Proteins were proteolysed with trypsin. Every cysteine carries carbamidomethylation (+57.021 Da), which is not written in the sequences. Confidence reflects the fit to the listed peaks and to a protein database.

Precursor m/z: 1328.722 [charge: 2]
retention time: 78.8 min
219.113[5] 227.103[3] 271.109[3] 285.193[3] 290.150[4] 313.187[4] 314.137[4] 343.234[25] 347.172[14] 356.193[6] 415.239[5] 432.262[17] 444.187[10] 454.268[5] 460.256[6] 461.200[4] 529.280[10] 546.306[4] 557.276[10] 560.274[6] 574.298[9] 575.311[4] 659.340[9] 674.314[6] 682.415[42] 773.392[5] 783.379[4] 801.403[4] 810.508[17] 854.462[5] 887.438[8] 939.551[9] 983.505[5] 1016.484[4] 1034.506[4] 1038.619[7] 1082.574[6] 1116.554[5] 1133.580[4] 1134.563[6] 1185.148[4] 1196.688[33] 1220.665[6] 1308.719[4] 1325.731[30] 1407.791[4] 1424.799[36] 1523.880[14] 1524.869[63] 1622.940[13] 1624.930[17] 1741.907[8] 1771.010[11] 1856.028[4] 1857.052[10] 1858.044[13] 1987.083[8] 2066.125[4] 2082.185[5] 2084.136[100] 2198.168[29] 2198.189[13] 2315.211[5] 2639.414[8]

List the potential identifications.
1) FAAGINPESFVVVEGTVEKPLEPVK (confidence 99%)

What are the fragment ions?
y(3) (343.234), y(6) (682.415), y(7) (810.508), y(8) (939.551), y(9) (1038.619), y(11) (1196.688), y(12) (1325.731), y(13) (1424.799), y(14) (1523.880), y(15) (1622.940), y(17) (1857.052), b(2) (219.113), b(3) (290.150), b(4) (347.172), b(5) (460.256), b(6) (574.298), b(9) (887.438), b(10) (1034.506), b(11) (1133.580), y(4)-H2O (454.268), y(12)-NH3 (1308.719), y(13)-NH3 (1407.791), y(19)-NH3 (2066.125), b(6)-NH3 (557.276), b(8)-NH3 (783.379), b(10)-H2O (1016.484), b(11)-NH3 (1116.554), a(5) (432.262), a(6) (546.306), int. PE (227.103), int. AAGI (313.187), int. PES (314.137), int. AGIN (356.193), int. PESFV (560.274), int. PESFVV (659.340), y(17) iso1 (1858.044)

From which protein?
Aspartate--tRNA ligase, cytoplasmic (SMACR_00193, A0A8S9A0Y6), residues 161 to 185.

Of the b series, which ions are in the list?
b2, b3, b4, b5, b6, b9, b10 and b11.

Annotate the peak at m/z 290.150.
The peak at m/z 290.150 belongs to b(3), i.e. the first 3 residues (FAA), charge 1+.

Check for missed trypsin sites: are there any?
No, none.